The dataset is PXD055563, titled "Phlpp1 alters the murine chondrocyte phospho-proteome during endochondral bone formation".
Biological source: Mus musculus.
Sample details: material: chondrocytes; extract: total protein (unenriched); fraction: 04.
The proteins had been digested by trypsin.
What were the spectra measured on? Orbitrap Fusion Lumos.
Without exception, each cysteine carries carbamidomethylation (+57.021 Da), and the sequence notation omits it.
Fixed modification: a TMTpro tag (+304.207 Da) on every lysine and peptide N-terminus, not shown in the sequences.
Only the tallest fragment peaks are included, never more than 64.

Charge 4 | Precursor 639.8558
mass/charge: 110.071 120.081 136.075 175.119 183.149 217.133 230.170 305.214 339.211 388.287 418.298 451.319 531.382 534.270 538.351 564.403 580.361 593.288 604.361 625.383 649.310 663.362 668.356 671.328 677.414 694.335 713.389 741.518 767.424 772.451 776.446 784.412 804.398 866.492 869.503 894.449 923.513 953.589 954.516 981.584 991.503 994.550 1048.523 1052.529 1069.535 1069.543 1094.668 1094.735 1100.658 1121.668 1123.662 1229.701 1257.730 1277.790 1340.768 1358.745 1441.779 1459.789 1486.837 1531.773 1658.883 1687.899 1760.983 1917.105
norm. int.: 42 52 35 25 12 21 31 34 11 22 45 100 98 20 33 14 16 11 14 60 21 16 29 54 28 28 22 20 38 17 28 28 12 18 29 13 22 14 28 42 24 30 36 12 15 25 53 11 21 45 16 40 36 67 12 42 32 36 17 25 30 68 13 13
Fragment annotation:
120.081 → imm(F)
305.214 → tag ion
451.319 → y1+
538.351 → y2+
625.383 → y3+
772.451 → y4+
869.503 → y5+
953.589 → b3+
1100.658 → b4+
1229.701 → b5+
1358.745 → b6+
1441.779 → b7-H2O+
1459.789 → b7+
1687.899 → b9+
Proposed peptides:
- KESFEETLDPFSSK [confident, 99%]
Theoretical neutral mass: 2555.3941 Da; Precursor error: +0.0 ppm; Share of listed intensity explained: 30%; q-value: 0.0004; Taxon: Mus musculus; Residues the ladder does not order: K1-S3, L8-D9
Probably mixed in: SFEVVFNDPEK, charge 3, m/z 640.35; its peaks: y2+ 580.361, b3+ 668.356, y3+ 677.414, b4+ 767.424, b5+ 866.492